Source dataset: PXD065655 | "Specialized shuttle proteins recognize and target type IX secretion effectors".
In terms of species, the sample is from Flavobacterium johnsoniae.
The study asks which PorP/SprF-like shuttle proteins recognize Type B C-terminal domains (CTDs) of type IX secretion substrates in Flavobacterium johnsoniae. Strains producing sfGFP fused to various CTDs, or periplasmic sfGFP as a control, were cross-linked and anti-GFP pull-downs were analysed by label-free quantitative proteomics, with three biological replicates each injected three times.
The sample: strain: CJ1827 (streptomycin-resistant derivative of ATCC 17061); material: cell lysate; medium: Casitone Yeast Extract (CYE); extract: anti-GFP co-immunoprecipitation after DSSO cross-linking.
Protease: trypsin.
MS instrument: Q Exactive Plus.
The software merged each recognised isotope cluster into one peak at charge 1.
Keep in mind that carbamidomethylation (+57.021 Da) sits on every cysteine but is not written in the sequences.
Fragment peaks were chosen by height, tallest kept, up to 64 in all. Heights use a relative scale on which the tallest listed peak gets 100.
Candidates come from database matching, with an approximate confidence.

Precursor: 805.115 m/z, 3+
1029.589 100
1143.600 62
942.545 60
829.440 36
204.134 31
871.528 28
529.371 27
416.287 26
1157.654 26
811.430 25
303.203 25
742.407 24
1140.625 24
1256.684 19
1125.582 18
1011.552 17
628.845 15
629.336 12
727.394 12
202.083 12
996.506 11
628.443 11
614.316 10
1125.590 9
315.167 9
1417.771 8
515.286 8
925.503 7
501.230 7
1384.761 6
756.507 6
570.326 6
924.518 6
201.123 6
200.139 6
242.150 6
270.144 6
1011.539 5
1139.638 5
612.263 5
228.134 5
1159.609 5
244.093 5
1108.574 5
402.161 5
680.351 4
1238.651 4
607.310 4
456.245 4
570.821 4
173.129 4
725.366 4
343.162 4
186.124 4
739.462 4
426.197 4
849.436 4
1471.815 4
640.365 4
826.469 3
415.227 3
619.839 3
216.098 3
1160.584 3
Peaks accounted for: none made
Proposed peptide: unknown
Observed mass: 2412.323 Da